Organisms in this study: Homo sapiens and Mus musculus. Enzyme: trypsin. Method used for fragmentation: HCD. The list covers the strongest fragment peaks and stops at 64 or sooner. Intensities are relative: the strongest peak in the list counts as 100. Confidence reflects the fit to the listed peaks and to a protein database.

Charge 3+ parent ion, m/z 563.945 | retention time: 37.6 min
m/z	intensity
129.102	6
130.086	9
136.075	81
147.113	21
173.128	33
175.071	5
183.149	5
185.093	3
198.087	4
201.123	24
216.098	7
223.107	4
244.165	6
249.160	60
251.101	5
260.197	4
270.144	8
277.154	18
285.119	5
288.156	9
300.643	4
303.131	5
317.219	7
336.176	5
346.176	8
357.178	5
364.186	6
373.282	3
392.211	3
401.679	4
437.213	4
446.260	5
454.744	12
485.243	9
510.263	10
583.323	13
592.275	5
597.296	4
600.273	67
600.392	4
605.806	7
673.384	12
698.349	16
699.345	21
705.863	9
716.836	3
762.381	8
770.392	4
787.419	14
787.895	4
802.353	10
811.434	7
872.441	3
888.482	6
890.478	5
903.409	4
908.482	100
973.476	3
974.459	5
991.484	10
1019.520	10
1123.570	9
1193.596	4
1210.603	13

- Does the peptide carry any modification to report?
  No.

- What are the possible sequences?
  {"DRVNDVCTNGQDLIK": "very strong"}

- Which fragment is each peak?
  129.102 → y1-H2O+
130.086 → y1-NH3+
147.113 → y1+
260.197 → y2+
300.643 → b5++
357.178 → int QDL
373.282 → y3+
401.679 → b7++
485.243 → b4+
600.273 → b5+
673.384 → y6+
699.345 → b6+
770.392 → y7-NH3+
787.419 → y7+
787.895 → y14++
802.353 → b7+
888.482 → y8+
903.409 → b8+
973.476 → y9-H2O+
974.459 → y9-NH3+
991.484 → y9+